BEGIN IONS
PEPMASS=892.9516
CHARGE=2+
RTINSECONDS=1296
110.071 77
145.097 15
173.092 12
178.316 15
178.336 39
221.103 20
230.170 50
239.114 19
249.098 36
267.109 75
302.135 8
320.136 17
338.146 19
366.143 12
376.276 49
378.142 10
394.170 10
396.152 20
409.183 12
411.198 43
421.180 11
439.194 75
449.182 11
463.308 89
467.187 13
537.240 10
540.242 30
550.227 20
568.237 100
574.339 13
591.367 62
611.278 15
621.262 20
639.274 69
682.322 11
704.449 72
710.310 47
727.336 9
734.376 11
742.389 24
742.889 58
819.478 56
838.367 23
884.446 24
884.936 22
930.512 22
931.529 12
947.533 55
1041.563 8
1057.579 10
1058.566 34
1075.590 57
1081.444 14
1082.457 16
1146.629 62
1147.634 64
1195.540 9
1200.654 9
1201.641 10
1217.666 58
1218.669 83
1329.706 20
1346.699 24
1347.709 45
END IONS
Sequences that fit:
1. TAEHEAAQQDLQSK[+229.1629], confident, 99%
Mods: a TMT 6/10/11-plex tag on K14; Elemental formula: C71[13C]4H122N21[15N]O28; Calculated monoisotopic mass: 1783.8903 Da; Mass error: -1.0 ppm; Intensity explained: 83%; Cleavages seen: 12 of 13; Protein's organism: Homo sapiens; Precursor neutral mass: 1783.889 Da
Peak annotations: imm(H) = 110.07, a2 = 145.10, b2 = 173.09, whole tag = 230.17, int. EH-CO = 239.11, int. EH-H2O = 249.10, int. EH = 267.11, b3 = 302.14, int. AEH-H2O = 320.14, int. AEH = 338.15, y1 = 376.28, int. EHE-H2O = 378.14, int. EHE = 396.15, int. HEAA = 409.18, a4 = 411.20, b4-H2O = 421.18, b4 = 439.19, y2 = 463.31, int. AEHE = 467.19, a5 = 540.24, b5-H2O = 550.23, b5 = 568.24, y3-NH3 = 574.34, y3 = 591.37, a6 = 611.28, b6-H2O = 621.26, b6 = 639.27, y4 = 704.45, b7 = 710.31, y11++ = 742.39, y5 = 819.48, b8 = 838.37, parent-NH3++ = 884.45, y6-NH3 = 930.51, y6 = 947.53, y7-H2O = 1057.58, y7-NH3 = 1058.57, y7 = 1075.59, b10 = 1081.44, b10 isotope = 1082.46, y8 = 1146.63, y8 isotope = 1147.63, y9 = 1217.67, y9 isotope = 1218.67, y10 = 1346.70

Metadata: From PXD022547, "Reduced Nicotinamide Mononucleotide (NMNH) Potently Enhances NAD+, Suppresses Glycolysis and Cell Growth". Sample source (organism): Homo sapiens. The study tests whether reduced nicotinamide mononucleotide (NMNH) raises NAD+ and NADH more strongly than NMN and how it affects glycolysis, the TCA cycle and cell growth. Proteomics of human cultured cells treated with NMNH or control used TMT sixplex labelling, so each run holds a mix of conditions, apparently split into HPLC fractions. Sample details: material: cultured cells. Digestion: trypsin. The spectra come from Orbitrap Fusion Lumos, and fragmentation was by HCD.